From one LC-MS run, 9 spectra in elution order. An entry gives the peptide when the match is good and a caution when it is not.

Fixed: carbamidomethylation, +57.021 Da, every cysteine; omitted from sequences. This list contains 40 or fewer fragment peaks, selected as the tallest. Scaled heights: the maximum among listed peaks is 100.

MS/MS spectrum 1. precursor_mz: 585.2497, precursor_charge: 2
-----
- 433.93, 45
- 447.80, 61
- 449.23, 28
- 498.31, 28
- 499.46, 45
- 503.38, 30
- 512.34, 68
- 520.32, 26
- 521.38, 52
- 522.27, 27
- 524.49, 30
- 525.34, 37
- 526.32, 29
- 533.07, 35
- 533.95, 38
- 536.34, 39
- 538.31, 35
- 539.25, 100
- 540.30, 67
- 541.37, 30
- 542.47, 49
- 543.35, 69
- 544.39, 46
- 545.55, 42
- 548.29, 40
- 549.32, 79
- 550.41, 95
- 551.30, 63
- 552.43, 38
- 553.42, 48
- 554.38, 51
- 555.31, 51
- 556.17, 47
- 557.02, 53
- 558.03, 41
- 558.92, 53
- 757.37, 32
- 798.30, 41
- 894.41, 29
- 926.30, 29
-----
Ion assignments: 798.30 y8 | 926.30 y9 | 449.23 y5
Proposed sequence: NEQAMM[Oxidation]GSASK, probability 0.50; or NEQAM[Oxidation]MGSASK, probability 0.40

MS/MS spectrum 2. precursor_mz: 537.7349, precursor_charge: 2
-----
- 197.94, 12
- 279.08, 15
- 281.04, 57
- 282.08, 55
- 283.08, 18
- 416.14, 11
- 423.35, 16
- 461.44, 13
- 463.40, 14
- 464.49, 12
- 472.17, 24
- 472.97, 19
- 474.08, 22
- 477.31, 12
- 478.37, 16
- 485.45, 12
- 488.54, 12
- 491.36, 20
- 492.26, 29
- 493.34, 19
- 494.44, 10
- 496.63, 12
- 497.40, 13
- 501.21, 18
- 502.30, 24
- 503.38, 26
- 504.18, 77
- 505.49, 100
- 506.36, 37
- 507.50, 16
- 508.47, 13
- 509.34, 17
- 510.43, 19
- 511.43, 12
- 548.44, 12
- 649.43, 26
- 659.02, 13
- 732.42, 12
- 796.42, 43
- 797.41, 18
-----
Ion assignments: 796.42 y8 | 649.43 y7 | 797.41 y8 iso1 | 279.08 b2 | 461.44 y5 | 548.44 y6
Proposed sequence: MM[Oxidation]M[Oxidation]TSGASVK, probability 0.70; or M[Oxidation]MM[Oxidation]TSGASVK, probability 0.20
Species: Trypanosoma cruzi

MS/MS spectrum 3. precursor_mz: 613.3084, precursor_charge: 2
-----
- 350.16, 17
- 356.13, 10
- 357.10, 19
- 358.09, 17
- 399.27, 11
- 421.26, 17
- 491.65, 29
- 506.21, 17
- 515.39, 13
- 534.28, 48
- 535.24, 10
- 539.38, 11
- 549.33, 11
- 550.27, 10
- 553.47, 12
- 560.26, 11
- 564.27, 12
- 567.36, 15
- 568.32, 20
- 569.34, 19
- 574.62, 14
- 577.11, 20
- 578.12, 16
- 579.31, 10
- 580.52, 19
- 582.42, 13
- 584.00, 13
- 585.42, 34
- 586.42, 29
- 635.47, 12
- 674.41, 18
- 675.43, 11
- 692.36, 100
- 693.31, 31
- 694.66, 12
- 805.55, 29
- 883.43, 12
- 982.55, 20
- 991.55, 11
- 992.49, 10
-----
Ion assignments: 692.36 y7 | 534.28 y5 or b5 | 693.31 y7 iso1 | 805.55 y8 | 674.41 y7-H2O or b7-H2O | 506.21 a5 | 421.26 b4 | 350.16 b3 | 635.47 y6 | 991.55 y10
Proposed sequence: YADALGTSSVNK, probability 0.99
Species: Trypanosoma cruzi

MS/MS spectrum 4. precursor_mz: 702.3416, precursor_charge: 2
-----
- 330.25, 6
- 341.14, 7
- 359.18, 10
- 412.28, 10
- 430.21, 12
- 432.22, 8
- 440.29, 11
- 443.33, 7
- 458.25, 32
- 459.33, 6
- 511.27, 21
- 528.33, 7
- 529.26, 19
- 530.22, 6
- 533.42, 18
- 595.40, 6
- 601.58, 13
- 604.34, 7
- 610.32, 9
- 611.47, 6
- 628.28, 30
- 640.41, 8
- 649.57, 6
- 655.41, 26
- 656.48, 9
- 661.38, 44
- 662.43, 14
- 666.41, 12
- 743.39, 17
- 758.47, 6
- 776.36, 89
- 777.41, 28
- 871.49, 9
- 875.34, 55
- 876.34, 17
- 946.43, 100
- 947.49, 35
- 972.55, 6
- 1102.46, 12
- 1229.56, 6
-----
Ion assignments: 946.43 y10 | 776.36 y8 | 875.34 y9 | 661.38 y7 | 947.49 y10 iso1 | 458.25 b5 | 628.28 b7 | 777.41 y8 iso1 | 511.27 b6-H2O | 529.26 b6 | 533.42 y5 | 743.39 b8 | 876.34 y9 iso1 | 662.43 y7 iso1 | 601.58 y13^2 | 1102.46 y12 | 430.21 a5 | 440.29 b5-H2O | 359.18 b4 | 871.49 b10 | 610.32 b7-H2O | 432.22 y4 | 604.34 y6 | 341.14 b4-H2O | 758.47 y8-H2O | 1229.56 b14 | 530.22 b6 iso1 | 972.55 b11 | 459.33 b5 iso1
Proposed sequence: SDVGVAVDGATDAAR, probability 0.99
Species: Trypanosoma cruzi

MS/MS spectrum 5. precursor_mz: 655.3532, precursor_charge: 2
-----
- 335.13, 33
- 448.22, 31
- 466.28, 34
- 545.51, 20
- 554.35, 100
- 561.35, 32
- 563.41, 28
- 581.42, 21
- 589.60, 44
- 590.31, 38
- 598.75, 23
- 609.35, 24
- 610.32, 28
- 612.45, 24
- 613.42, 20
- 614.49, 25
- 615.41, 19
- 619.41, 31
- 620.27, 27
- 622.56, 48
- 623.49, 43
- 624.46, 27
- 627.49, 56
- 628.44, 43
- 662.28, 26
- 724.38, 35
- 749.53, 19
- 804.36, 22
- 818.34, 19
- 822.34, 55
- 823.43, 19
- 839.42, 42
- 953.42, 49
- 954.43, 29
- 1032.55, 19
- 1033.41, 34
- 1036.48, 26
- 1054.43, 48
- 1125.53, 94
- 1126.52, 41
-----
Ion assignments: 1125.53 y10 | 953.42 y8 | 1054.43 y9 | 839.42 y7 | 1126.52 y10 iso1 | 724.38 y6 | 335.13 y3 | 561.35 y5 | 448.22 y4 | 954.43 y8 iso1 | 563.41 y10^2 | 1036.48 y9-H2O | 598.75 y11^2
Proposed sequence: IAATNDYILSTK, probability 0.99
Species: Trypanosoma cruzi

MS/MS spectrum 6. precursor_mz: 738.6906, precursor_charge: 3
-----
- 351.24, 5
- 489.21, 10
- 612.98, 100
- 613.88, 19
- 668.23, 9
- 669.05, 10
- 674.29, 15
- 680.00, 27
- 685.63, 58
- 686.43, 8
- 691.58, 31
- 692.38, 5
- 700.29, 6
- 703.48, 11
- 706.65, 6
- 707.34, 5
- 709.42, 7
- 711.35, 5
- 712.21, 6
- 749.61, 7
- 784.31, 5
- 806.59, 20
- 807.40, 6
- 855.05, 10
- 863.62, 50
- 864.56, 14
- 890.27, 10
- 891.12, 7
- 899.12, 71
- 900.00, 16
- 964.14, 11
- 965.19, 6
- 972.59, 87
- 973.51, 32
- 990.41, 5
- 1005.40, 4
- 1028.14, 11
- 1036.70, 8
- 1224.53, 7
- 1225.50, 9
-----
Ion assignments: 612.98 y11^2 | 972.59 y18^2 | 899.12 y17^2 | 863.62 y16^2 | 691.58 y19^3 | 806.59 y15^2 | 674.29 y6 | 489.21 b5 | 890.27 y17-H2O^2 or y17-NH3^2 | 1036.70 y19^2 | 749.61 y14^2 | 1224.53 y11 | 700.29 b7-NH3 | 784.31 y7-H2O | 351.24 y3 | 990.41 b10
Proposed sequence: AAQFANNGSEPPDLQHSVFGK, probability 0.90
Species: Trypanosoma cruzi

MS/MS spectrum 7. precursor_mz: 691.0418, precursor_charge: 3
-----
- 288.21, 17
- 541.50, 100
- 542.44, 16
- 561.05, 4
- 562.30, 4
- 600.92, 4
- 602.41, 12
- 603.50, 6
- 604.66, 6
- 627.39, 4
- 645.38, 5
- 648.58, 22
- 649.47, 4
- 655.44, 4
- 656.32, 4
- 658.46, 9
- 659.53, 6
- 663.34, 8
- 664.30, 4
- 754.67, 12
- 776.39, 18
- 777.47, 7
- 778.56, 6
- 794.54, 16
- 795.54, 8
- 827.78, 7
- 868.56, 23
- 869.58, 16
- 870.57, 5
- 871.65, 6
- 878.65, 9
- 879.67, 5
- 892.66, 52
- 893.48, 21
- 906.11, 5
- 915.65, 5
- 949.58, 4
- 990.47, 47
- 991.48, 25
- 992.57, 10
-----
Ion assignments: 541.50 y10^2 | 892.66 b16^2 | 990.47 b8 | 991.48 b8 iso1 | 868.56 y8 | 648.58 y12^2 | 776.39 b6 | 288.21 y2 | 869.58 y8 iso1 | 602.41 b10^2 | 754.67 y14^2 | 658.46 y6 | 777.47 b6 iso1
Proposed sequence: MLYRPDVDGRPIAAVEIR, probability 0.90
Species: Trypanosoma cruzi

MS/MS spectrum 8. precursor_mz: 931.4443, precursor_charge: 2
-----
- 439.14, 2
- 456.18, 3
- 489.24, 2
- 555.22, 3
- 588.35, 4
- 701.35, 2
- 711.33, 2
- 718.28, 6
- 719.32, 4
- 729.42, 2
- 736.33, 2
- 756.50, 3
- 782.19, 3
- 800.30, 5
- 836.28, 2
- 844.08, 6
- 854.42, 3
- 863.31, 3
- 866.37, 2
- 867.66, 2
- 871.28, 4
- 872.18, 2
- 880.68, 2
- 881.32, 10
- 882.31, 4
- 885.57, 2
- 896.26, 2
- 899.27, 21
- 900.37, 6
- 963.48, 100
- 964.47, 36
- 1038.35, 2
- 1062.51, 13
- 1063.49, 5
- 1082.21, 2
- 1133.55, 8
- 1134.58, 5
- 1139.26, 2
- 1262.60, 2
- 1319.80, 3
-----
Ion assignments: 963.48 y8 | 964.47 y8 iso1 | 899.27 b8 | 1062.51 y9 | 881.32 b8-H2O | 1133.55 y10 | 900.37 b8 iso1 | 1134.58 y10 iso1 | 800.30 b7 | 1063.49 y9 iso1 | 882.31 b8-H2O iso1 | 588.35 y5 | 871.28 a8 | 719.32 y6 | 1319.80 y12 | 782.19 b7-H2O | 866.37 y7 | 489.24 y4
Proposed sequence: YYSEGEAVPFMVNSLR, probability 0.99
Species: Trypanosoma cruzi

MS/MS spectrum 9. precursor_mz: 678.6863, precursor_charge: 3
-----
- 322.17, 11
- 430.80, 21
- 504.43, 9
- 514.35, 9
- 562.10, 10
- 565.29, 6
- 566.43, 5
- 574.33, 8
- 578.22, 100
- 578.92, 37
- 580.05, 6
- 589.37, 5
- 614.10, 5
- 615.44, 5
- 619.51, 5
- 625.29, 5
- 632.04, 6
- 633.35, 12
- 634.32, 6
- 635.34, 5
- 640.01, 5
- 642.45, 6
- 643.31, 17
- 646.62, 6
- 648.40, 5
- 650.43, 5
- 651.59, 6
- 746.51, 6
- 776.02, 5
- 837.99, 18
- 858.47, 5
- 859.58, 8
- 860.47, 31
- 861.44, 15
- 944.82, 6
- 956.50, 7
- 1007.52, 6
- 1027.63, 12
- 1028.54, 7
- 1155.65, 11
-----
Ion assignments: 578.92 b11-H2O^2 | 860.47 y8 | 430.80 y8^2 | 861.44 y8 iso1 | 1027.63 b10 | 504.43 y9^2 | 514.35 b10^2 | 1028.54 b10 iso1 | 956.50 b9 | 1007.52 y9 | 589.37 y11^2
Proposed sequence: VGEPFEVVVAFPESDSVVK, probability 0.90
Species: Trypanosoma cruzi

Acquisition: Sample source (organism): Trypanosoma cruzi Dm28c. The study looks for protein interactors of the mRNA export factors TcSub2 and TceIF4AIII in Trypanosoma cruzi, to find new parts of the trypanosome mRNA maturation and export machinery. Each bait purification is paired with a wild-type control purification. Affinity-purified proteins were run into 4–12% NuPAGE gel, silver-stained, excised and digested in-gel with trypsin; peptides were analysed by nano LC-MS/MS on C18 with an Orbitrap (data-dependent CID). Digestion of the proteins employed trypsin. MS/MS acquired on LTQ Orbitrap XL ETD. Expect fragment mass errors of up to 0.5 m/z.